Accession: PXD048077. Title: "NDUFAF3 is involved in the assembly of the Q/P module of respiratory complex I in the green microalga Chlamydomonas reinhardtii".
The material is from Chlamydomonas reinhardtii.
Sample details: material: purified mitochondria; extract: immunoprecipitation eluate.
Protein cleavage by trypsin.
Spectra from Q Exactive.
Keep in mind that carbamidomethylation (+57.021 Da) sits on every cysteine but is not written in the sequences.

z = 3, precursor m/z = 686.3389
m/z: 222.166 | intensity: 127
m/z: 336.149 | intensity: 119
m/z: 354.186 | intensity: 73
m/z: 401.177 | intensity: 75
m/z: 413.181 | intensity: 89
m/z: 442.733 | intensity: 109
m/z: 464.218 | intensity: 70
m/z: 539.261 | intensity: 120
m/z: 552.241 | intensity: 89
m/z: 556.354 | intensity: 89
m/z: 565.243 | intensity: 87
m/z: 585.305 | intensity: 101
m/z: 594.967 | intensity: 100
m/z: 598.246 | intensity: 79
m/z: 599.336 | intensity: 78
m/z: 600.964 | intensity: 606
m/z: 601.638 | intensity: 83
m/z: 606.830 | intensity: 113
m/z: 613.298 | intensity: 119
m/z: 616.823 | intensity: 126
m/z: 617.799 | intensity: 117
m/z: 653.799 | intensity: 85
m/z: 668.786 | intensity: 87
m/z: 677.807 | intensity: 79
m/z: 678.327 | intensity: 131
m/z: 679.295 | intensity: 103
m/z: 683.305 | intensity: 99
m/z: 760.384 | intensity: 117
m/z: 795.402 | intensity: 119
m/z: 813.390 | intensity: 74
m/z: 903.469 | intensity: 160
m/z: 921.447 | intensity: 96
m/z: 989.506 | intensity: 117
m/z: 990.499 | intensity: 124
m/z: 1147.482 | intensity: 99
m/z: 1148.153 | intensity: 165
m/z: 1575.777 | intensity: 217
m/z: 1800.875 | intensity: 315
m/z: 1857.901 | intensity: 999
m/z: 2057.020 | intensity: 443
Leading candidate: AGAGPGAGSGAAGSVSGSSDGKPVR (prob. 90%)
Modified residues: none
Formula: C82H137N29O33
Precursor error: +0.7 ppm
Matched intensity: 36%
Source protein: Selenide, water dikinase (CHLRE_13g562501v5, A0A2K3CZ09)
Protein positions: 79-103
Protein's organism: Chlamydomonas reinhardtii
Stretches of unproven order: A1-A3, P5-A7, S9-G10, G13-V15, S16-D20, G21-R25
Peak assignments:
m/z: 222.166 | intensity: 127 | assignment: ?
m/z: 336.149 | intensity: 119 | assignment: ?
m/z: 354.186 | intensity: 73 | assignment: ?
m/z: 401.177 | intensity: 75 | assignment: ?
m/z: 413.181 | intensity: 89 | assignment: ?
m/z: 442.733 | intensity: 109 | assignment: y9-H2O++
m/z: 464.218 | intensity: 70 | assignment: b7-H2O
m/z: 539.261 | intensity: 120 | assignment: b8
m/z: 552.241 | intensity: 89 | assignment: ?
m/z: 556.354 | intensity: 89 | assignment: y5
m/z: 565.243 | intensity: 87 | assignment: ?
m/z: 585.305 | intensity: 101 | assignment: ?
m/z: 594.967 | intensity: 100 | assignment: ?
m/z: 598.246 | intensity: 79 | assignment: ?
m/z: 599.336 | intensity: 78 | assignment: ?
m/z: 600.964 | intensity: 606 | assignment: ?
m/z: 601.638 | intensity: 83 | assignment: ?
m/z: 606.830 | intensity: 113 | assignment: ?
m/z: 613.298 | intensity: 119 | assignment: ?
m/z: 616.823 | intensity: 126 | assignment: y13++
m/z: 617.799 | intensity: 117 | assignment: ?
m/z: 653.799 | intensity: 85 | assignment: ?
m/z: 668.786 | intensity: 87 | assignment: ?
m/z: 677.807 | intensity: 79 | assignment: ?
m/z: 678.327 | intensity: 131 | assignment: ?
m/z: 679.295 | intensity: 103 | assignment: ?
m/z: 683.305 | intensity: 99 | assignment: b10
m/z: 760.384 | intensity: 117 | assignment: ?
m/z: 795.402 | intensity: 119 | assignment: ?
m/z: 813.390 | intensity: 74 | assignment: ?
m/z: 903.469 | intensity: 160 | assignment: ?
m/z: 921.447 | intensity: 96 | assignment: ?
m/z: 989.506 | intensity: 117 | assignment: y10
m/z: 990.499 | intensity: 124 | assignment: ?
m/z: 1147.482 | intensity: 99 | assignment: ?
m/z: 1148.153 | intensity: 165 | assignment: ?
m/z: 1575.777 | intensity: 217 | assignment: y18
m/z: 1800.875 | intensity: 315 | assignment: y21
m/z: 1857.901 | intensity: 999 | assignment: y22
m/z: 2057.020 | intensity: 443 | assignment: ?